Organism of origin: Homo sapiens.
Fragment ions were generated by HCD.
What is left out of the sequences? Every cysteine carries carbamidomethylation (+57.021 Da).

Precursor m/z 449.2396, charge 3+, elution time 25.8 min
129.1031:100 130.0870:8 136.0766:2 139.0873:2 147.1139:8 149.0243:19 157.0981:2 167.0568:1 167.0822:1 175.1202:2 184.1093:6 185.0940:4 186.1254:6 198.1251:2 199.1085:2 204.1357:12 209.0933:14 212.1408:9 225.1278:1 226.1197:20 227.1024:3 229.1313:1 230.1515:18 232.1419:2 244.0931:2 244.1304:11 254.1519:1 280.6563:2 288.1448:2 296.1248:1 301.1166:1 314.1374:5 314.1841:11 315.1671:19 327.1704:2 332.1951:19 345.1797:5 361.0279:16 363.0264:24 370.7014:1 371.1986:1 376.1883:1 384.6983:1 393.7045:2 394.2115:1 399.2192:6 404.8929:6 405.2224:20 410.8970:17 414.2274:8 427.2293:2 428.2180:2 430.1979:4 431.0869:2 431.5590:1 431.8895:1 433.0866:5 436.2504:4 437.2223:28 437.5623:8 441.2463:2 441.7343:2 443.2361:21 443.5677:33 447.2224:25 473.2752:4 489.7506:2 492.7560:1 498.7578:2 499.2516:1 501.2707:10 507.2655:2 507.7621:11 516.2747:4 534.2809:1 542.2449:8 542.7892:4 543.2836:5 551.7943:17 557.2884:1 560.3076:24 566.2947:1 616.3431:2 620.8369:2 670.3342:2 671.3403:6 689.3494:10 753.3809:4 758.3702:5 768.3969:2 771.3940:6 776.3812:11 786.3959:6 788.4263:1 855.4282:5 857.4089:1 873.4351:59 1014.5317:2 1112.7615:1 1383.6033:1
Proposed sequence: DKTKPSELDQGK (99%)
Modifications: none | Chemical formula: C56H96N16O22 | Calculated monoisotopic mass: 1344.6885 Da | Error: +6.3 ppm | Matched intensity: 73% | Bond coverage: 11 of 11 | Neutral mass: 1344.697 Da
Fragment ions: y1-H2O (129.10), y1-NH3 (130.09), y1 (147.11), internal-PS-CO (157.10), internal-PS-H2O (167.08), internal-PS (185.09), y2-H2O (186.13), y2 (204.14), internal-KT-H2O (212.14), b2-H2O (226.12), b2-NH3 (227.10), internal-KT (230.15), internal-DQ (244.09), b2 (244.13), y5^2+ (280.66), internal-PSE-H2O (296.12), internal-DQG (301.12), internal-PSE (314.14), y3-H2O (314.18), y3-NH3 (315.17), b3-H2O (327.17), y3 (332.20), b3 (345.18), b7-H2O^2+ (384.70), b7^2+ (393.70), y11^3+ (410.90), y8-H2O^2+ (428.22), y4-NH3 (430.20), y8^2+ (437.22), b8-H2O^2+ (441.25), b8-NH3^2+ (441.73), precursor-H2O^3+ (443.24), precursor-NH3^3+ (443.57), y4 (447.22), b4 (473.28), y9-NH3^2+ (492.76), b9-H2O^2+ (498.76), b9-NH3^2+ (499.25), y9^2+ (501.27), b9^2+ (507.76), y10-H2O^2+ (542.79), y5-NH3 (543.28), y10^2+ (551.79), y5 (560.31), y6-H2O (671.34), y6 (689.35), y7-H2O (758.37), b7-H2O (768.40), y7 (776.38), y8-H2O (855.43), y8 (873.44)